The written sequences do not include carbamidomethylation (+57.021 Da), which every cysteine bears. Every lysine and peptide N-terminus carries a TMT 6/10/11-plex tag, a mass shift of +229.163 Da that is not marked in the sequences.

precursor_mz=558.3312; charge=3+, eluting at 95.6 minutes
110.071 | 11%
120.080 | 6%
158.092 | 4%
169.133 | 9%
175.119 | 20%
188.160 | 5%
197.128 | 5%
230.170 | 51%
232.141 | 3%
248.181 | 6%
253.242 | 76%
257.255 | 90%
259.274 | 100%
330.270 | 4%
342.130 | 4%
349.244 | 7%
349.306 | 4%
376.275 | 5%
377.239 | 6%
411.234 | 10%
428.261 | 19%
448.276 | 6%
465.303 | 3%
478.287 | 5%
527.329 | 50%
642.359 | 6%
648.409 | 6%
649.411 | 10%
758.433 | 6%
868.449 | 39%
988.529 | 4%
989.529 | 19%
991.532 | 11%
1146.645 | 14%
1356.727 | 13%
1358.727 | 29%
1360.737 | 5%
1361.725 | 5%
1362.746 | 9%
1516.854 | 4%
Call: FAKPEDVPVGR, probability 0.99
PTMs: only the fixed ones
Elemental formula: C71[13C]8H127N17[15N]2O20
Mass error: +0.2 ppm
Explained intensity: 36%
Bond coverage: 8 of 10
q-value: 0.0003
Organism: Mytilus galloprovincialis
Neutral mass: 1671.972 Da
Order taken from the database: P4-E5, P8-V9
Assigned peaks: y1 +R at 175.119, y2 +G at 232.141, y4 +PV at 428.261, y5 +V at 527.329, y6 +D at 642.359, y8 +PE at 868.449, b1 +F at 377.239, b2 +A at 448.276, b6 at 1146.645, y1-NH3 at 158.092, y4-NH3 at 411.234, a1 at 349.244, int PED at 342.130, Imm-F at 120.080, cleaved tag at 230.170

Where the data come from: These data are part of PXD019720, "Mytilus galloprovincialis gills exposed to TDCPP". Sample from Mytilus galloprovincialis. Recorded for this sample: run type: fraction series; material: gills; mixed conditions: control, solvent control (acetone) and TDCPP 10 µg/L at 7 and 28 days; extract: high pH reversed-phase peptide fraction; fraction: fraction 6. The protease used was trypsin. The data come from LTQ Orbitrap Elite.